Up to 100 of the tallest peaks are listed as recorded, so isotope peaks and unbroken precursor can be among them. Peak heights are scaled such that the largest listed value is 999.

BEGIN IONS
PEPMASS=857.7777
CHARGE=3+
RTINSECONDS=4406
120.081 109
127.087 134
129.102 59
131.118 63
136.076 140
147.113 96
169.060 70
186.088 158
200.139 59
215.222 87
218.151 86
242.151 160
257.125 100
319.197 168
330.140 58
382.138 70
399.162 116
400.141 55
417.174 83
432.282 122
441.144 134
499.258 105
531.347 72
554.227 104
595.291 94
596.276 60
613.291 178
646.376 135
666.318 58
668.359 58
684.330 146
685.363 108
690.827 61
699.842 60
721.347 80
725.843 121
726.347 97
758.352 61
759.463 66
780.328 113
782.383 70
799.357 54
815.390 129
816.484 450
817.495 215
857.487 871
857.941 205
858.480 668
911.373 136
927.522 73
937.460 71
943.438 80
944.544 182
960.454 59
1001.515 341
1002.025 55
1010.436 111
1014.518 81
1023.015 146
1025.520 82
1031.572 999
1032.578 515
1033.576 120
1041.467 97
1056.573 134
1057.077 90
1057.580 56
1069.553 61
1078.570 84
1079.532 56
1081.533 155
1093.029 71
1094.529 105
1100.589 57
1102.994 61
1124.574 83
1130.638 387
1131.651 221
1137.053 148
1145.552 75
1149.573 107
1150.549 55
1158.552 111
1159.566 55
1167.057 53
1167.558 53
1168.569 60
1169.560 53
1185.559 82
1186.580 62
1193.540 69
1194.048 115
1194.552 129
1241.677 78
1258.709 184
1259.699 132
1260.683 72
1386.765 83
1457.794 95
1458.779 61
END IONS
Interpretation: GQGSSPVAMQK(+43.01)AQQVSQGLDVLTAK (confidence 0.90)
Calculated monoisotopic mass: 2570.3122 Da | Precursor error: -0.4 ppm | Bonds covered: 20 of 24 | From protein: Vinculin (VCL, P18206) | Protein's organism: Homo sapiens | Precursor neutral mass: 2570.311 Da
Explained peaks:
y1-H2O 129.102
y1 147.113
b2-NH3 169.060
b2 186.088
y2-H2O 200.139
y2 218.151
int(QQ) 257.125
y3 319.197
b4 330.140
b5-H2O 399.162
b5-NH3 400.141
b5 417.174
y4 432.282
y5 531.347
b7-H2O 595.291
b7-NH3 596.276
b7 613.291
y6 646.376
b8-H2O 666.318
b8 684.330
y13-NH3++ 685.363
b14++ 721.347
y7 759.463
y8 816.484
y8 isotope 817.495
y9-NH3 927.522
b10 943.438
y9 944.544
y10 1031.572
y10 isotope 1032.578
y10 2nd isotope 1033.576
y20-NH3++ 1069.553
y11 1130.638
y11 isotope 1131.651
b23-H2O++ 1168.569
b12 1185.559
y12-NH3 1241.677
y12 1258.709
y13 1386.765
y14 1457.794

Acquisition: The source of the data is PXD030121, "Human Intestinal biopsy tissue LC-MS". Sample from Homo sapiens. The digesting enzyme was trypsin. Which instrument and fragmentation? Orbitrap Exploris 480 and HCD.